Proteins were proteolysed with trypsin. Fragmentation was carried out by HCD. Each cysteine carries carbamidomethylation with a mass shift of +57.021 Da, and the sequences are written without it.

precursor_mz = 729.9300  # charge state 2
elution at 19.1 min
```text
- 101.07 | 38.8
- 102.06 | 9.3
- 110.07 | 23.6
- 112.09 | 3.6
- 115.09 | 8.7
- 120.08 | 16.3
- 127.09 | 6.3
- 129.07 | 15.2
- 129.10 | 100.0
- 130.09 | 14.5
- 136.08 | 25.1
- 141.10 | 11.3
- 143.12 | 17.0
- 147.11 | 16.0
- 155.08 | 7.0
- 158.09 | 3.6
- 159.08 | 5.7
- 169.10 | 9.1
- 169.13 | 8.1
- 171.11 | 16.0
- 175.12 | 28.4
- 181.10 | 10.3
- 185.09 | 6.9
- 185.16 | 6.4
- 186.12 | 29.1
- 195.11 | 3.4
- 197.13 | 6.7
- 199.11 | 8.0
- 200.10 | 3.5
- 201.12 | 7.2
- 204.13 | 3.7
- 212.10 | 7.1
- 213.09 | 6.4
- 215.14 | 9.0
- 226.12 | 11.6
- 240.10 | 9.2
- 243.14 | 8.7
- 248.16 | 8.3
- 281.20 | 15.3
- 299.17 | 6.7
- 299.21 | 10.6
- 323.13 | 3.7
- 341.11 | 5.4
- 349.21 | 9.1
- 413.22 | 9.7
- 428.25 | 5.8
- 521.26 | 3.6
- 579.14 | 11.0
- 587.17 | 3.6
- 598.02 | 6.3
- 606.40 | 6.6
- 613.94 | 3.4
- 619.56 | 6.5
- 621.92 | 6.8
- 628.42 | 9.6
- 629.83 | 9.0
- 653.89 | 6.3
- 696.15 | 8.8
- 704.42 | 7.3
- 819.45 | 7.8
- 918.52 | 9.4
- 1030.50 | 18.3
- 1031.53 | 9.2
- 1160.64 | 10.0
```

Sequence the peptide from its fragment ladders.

Given a precursor m/z of 729.9300 and a charge of 2+, the neutral mass equals 1457.845 Da.

y ions in order from the C-terminus, measured from water plus a proton (19.018):
y1 147.11: +128.09 = K
y2 248.16: +101.05 = T
y3 349.21: +101.05 = T
y 704.42: +355.21 = an unread stretch
y 819.45: +115.03 = D
y 918.52: +99.07 = V
y 1160.64: +242.12 = a gap that fits E + L/I, or K + N, or N + Q (order open)
What is left from the last y ion to MH+: 298.21 = an unread stretch

b series, N-terminal residue first, counted from a proton (1.007):
b2 186.12: +185.11 = a gap that fits G + K (order open)
b3 299.21: +113.09 = L/I
b4 428.25: +129.04 = E

Joining the ladders at b 428.25 and y 918.52: 113.09 = L/I

These steps get as far as {185.11}LELVD{355.21}TTK, leaving the gaps open. Mass does not tell L from I, so L stands for either.

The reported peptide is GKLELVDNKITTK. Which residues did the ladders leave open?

GK weighs 185.116, for the gap of 185.11.
NKI weighs 355.222, for the gap of 355.21.
The peptide's calculated mass is 1457.845 Da.

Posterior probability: 99%
Peak annotations: [(102.06, "imm(E)"), (129.10, "y1-18"), (130.09, "y1-17"), (147.11, "y1"), (169.10, "b2-17"), (186.12, "b2"), (248.16, "y2"), (281.20, "b3-18"), (299.21, "b3"), (349.21, "y3"), (428.25, "b4"), (704.42, "y6"), (819.45, "y7"), (918.52, "y8"), (1160.64, "y10")]